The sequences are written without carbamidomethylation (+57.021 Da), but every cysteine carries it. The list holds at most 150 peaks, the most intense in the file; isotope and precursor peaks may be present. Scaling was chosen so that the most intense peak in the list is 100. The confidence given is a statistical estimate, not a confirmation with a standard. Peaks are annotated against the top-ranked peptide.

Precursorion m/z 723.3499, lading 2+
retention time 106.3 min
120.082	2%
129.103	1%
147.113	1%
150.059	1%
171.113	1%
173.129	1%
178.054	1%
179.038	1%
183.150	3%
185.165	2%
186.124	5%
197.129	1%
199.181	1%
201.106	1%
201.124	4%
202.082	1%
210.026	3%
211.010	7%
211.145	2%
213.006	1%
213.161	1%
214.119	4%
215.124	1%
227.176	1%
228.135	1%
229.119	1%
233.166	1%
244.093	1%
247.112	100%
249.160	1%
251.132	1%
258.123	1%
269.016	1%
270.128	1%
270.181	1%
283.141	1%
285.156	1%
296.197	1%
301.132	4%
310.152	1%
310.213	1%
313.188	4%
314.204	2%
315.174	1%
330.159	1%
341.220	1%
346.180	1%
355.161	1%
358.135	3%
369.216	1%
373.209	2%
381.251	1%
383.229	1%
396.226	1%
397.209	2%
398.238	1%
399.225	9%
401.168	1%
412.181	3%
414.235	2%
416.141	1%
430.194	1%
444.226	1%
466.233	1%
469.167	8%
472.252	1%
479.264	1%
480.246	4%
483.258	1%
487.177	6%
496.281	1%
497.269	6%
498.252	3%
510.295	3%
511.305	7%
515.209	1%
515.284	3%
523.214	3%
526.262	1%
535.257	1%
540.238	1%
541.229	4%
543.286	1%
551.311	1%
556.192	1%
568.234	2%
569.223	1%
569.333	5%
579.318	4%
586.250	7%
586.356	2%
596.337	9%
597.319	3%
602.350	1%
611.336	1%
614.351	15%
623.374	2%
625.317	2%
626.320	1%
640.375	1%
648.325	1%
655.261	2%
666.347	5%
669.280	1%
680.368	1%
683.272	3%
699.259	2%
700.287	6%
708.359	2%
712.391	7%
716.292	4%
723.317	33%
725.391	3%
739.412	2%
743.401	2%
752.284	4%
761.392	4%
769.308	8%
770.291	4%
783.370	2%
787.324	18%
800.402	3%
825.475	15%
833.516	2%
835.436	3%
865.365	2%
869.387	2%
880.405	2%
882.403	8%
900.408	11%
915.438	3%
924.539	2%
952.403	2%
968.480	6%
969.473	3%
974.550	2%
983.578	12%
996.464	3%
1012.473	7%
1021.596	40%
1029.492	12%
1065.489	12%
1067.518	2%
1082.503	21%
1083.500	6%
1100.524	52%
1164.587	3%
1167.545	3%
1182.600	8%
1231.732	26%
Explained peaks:
y1	150.06
y2	247.11
y3	346.18
b2	201.12
b3	314.20
b5	515.28
b6	614.35
b7	743.40
b8	800.40
b9	915.44
b10	1029.49
b11	1100.52
b3-H2O	296.20
b4-H2O	383.23
b5-H2O	497.27
b5-NH3	498.25
b6-H2O	596.34
b6-NH3	597.32
b7-H2O	725.39
b10-NH3	1012.47
b11-H2O	1082.50
a2	173.13
a6	586.36
int(NAV)	285.16
int(GDNA)	358.14
int(VEGD)	401.17
int(LSNV)	414.24
int(EGDN)	416.14
int(SNVE)	430.19
b11-H2O 13C	1083.50
Proposed sequence: SLLSNVEGDNAVPM
Reliability: secure
Elemental formula: C60H100N16O23S; Calculated monoisotopic mass: 1444.6868 Da; Organism: Homo sapiens; Observed mass: 1444.685 Da; Cleavage: one end was not made by the enzyme

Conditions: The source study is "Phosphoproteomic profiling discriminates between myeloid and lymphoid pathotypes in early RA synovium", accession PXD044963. Sample source (organism): Homo sapiens. The sample: material: synovial tissue biopsy; clinical group: rheumatoid arthritis, myeloid pathotype; treatment: none (treatment-naive); extract: total proteome. Enzyme: trypsin. Spectrometer: Q Exactive.